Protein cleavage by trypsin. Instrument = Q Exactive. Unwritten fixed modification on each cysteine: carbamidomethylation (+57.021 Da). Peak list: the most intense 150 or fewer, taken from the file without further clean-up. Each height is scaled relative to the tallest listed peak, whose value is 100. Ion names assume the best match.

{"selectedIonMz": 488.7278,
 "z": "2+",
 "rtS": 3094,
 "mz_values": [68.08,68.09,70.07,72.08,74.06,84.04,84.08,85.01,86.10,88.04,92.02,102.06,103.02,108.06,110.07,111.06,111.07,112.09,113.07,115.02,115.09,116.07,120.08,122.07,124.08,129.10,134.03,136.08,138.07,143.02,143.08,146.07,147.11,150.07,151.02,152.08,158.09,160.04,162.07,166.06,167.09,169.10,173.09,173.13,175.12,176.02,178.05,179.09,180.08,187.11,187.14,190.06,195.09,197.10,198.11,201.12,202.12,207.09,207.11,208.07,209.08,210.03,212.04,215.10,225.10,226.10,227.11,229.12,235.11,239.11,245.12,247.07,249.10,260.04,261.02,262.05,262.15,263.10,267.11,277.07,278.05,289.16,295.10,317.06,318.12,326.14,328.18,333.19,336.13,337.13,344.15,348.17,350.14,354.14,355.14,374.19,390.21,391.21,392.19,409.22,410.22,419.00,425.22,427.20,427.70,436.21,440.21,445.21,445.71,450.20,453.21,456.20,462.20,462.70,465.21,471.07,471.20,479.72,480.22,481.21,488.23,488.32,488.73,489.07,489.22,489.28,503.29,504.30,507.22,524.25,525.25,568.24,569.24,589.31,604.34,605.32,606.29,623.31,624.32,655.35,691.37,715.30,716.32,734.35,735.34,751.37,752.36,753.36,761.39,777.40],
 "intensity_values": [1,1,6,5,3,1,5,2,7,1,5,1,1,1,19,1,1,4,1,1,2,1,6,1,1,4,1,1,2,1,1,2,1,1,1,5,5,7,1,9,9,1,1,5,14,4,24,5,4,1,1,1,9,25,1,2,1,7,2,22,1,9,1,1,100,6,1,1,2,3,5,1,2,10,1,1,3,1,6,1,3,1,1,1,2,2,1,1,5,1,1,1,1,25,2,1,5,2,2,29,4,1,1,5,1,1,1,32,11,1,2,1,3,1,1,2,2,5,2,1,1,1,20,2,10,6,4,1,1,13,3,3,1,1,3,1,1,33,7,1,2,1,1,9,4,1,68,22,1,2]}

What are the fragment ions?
[(175.12, "y1 +R"), (262.15, "y2 +S"), (409.22, "y3 +F"), (524.25, "y4 +D"), (623.31, "y5 +V"), (752.36, "y6 +E"), (445.21, "y7++ +H"), (225.10, "b2 +SH"), (354.14, "b3 +E"), (453.21, "b4 +V"), (568.24, "b5 +D"), (715.30, "b6 +F"), (158.09, "y1-NH3"), (245.12, "y2-NH3"), (391.21, "y3-H2O"), (392.19, "y3-NH3"), (507.22, "y4-NH3"), (606.29, "y5-NH3"), (734.35, "y6-H2O"), (436.21, "y7-H2O++"), (207.09, "b2-H2O"), (336.13, "b3-H2O"), (197.10, "a2"), (425.22, "a4"), (479.72, "precursor-H2O++"), (488.73, "precursor++"), (187.11, "VD-CO internal"), (201.12, "EV-CO internal"), (207.11, "FS-CO internal"), (215.10, "VD internal"), (229.12, "EV internal"), (235.11, "FS internal"), (239.11, "HE-CO internal"), (249.10, "HE-H2O internal"), (263.10, "DF internal"), (267.11, "HE internal"), (326.14, "EVD-H2O internal"), (344.15, "EVD internal"), (350.14, "DFS internal"), (481.21, "HEVD internal"), (72.08, "V immonium"), (84.04, "E-H2O immonium"), (88.04, "D immonium"), (102.06, "E immonium"), (110.07, "H immonium"), (112.09, "R-NH3 immonium"), (120.08, "F immonium"), (111.07, "H immonium isotope"), (198.11, "a2 isotope"), (226.10, "b2 isotope"), (337.13, "b3-H2O isotope"), (355.14, "b3 isotope"), (410.22, "y3 isotope"), (445.71, "y7++ isotope"), (480.22, "precursor-H2O++ isotope"), (525.25, "y4 isotope"), (569.24, "b5 isotope"), (624.32, "y5 isotope"), (753.36, "y6 isotope")]

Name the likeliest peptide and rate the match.
1. SHEVDFSR (0.99)